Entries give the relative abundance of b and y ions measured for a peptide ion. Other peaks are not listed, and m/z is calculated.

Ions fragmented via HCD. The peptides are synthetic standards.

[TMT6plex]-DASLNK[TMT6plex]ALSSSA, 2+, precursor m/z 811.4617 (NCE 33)
177.087 5 y2
264.119 2 y3
345.197 58 b1
351.151 1 y4
416.234 22 b2
503.266 28 b3
544.329 59 b6²⁺
579.848 100 b7²⁺
616.350 17 b4
636.390 83 b8²⁺
679.906 51 b9²⁺
723.422 28 b10²⁺
730.393 18 b5
766.938 20 b11²⁺
892.530 9 y7
1006.573 11 y8
1087.651 3 b6
1119.657 4 y9
1158.688 3 b7
1206.689 7 y10
1277.726 9 y11

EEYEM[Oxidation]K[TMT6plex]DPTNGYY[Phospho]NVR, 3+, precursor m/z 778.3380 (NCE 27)
175.119 38 y1
259.092 34 b2
422.156 12 b3
426.176 10 y6²⁺
483.197 12 y7²⁺
582.248 100 y9²⁺
585.763 25 b7²⁺
631.260 15 y4
684.813 15 b9²⁺
794.323 22 y5
818.390 36 y11²⁺
851.345 77 y6
891.908 30 y12²⁺
956.429 17 y13²⁺
965.388 67 y7
1037.961 14 y14²⁺
1066.435 23 y8
1163.488 62 y9
1170.519 41 b7

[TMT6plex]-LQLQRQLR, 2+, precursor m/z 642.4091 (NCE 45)
175.119 100 y1
288.203 9 y2
343.254 46 b1
416.262 13 y3
434.782 11 b5²⁺
471.313 71 b2
498.811 5 b6²⁺
584.397 33 b3
712.456 28 b4
813.505 4 y6
868.557 10 b5
941.564 3 y7
996.615 3 b6

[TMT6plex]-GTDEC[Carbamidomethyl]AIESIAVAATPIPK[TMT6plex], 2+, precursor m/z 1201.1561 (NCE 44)
287.192 8 b1
376.276 26 y1
388.239 5 b2
473.328 100 y2
503.266 49 b3
632.309 18 b4
683.465 5 y4
792.340 37 b5
863.377 64 b6
976.461 26 b7
1105.503 24 b8
1192.535 25 b9
1305.619 5 b10
1376.656 7 b11
1475.725 4 b12

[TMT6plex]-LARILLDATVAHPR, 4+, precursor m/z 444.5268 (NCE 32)
175.119 14 y1
205.119 17 y3²⁺
240.638 15 y4²⁺
272.172 64 y2
285.700 4 b3²⁺
290.172 7 y5²⁺
340.696 3 y6²⁺
343.254 2 b1
376.214 3 y7²⁺
398.784 5 b5²⁺
409.231 45 y3
414.291 1 b2
433.728 1 y8²⁺
455.326 10 b6²⁺
480.268 85 y4
490.270 2 y9²⁺
501.978 2 b12³⁺
512.839 90 b7²⁺
548.358 66 b8²⁺
579.336 25 y5
598.882 100 b9²⁺
648.416 31 b10²⁺
680.384 4 y6
683.935 26 b11²⁺
1196.756 2 b9